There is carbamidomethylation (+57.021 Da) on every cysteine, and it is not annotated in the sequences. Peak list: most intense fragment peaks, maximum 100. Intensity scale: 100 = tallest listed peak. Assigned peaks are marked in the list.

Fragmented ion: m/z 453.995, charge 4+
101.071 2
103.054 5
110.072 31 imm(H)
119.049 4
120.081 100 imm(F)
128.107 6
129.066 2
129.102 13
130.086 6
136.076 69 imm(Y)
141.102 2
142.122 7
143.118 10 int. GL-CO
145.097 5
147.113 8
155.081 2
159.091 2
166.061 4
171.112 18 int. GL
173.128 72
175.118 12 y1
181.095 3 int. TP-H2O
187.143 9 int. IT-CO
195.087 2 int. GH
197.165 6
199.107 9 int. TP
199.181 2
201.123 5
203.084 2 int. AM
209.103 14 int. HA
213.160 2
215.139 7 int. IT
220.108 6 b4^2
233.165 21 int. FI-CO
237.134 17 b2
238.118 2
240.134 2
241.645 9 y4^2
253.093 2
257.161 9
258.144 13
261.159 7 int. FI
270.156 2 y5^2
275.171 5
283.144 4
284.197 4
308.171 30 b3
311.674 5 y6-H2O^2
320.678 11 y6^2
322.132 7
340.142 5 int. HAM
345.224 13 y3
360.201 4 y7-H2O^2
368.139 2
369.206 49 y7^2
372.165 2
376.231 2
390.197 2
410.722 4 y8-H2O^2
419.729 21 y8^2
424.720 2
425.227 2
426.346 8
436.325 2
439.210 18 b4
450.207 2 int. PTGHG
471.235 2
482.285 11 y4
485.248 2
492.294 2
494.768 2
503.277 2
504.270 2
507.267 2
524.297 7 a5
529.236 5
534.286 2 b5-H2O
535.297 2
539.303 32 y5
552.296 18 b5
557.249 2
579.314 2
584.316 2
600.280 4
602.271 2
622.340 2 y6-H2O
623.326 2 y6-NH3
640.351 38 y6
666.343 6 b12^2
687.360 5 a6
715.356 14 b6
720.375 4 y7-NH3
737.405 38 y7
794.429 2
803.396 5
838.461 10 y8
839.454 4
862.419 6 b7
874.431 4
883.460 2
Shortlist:
1. VHAMLYFITPTGHGLR, 99%
Modifications: none; Molecular formula: C84H129N23O20S; Monoisotopic mass: 1811.9505 Da; Matched intensity: 72%; Bonds covered: 13 of 15; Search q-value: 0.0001; Protein match: Neuronal-specific septin-3 (NCU02464, Q7RW14); Position in protein: 132-147; Species: Neurospora crassa; Neutral mass: 1811.951 Da; Order not fixed by the main ion series: V1-H2, G14-L15

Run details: This one is from Neurospora crassa. Sample details: strain: FGSC 2489; genotype: wild type; medium: Vogel's salts, pre-grown on 2% sucrose; treatment: glucomannodextrins; dose: 2 mM; time: 2 minute. The digestion used trypsin. Measured on Q Exactive.